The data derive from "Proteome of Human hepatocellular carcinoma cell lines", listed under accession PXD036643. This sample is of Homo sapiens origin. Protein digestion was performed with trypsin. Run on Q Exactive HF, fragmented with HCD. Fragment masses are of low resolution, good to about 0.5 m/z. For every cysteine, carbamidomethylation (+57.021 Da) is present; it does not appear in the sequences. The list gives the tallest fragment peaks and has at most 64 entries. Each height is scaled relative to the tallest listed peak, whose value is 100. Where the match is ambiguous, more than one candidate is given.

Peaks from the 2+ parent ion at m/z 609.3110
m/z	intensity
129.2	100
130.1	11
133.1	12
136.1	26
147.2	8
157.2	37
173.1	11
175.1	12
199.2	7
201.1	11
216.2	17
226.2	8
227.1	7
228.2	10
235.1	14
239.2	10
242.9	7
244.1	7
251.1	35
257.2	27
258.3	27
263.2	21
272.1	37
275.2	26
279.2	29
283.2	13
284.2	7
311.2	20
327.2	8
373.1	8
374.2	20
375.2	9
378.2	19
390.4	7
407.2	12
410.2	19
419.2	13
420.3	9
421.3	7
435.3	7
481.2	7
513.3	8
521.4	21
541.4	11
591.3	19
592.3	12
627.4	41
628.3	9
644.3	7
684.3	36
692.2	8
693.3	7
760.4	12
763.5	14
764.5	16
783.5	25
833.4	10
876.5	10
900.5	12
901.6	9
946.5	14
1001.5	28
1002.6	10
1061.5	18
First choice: GVDYVYFVQK, probability 99%
Mods: none
Chemical formula: C59H84N12O16
Mass error: -4.4 ppm
Intensity explained: 40%
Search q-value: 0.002
Taxon: Homo sapiens
Neutral mass: 1216.607 Da
Termini: one end was not made by the enzyme
Order not fixed by the main ion series: G1-V2
Marked peaks:
ion	m/z
y1 +K	147.2
y2 +Q	275.2
y3 +V	374.2
y4 +F	521.4
y5 +Y	684.3
y6 +V	783.5
y7 +Y	946.5
y8 +D	1061.5
b2 +GV	157.2
b3 +D	272.1
b4 +Y	435.3
y2-H2O	257.2
a2	129.2
a3	244.1
a4	407.2
imm(Y)	136.1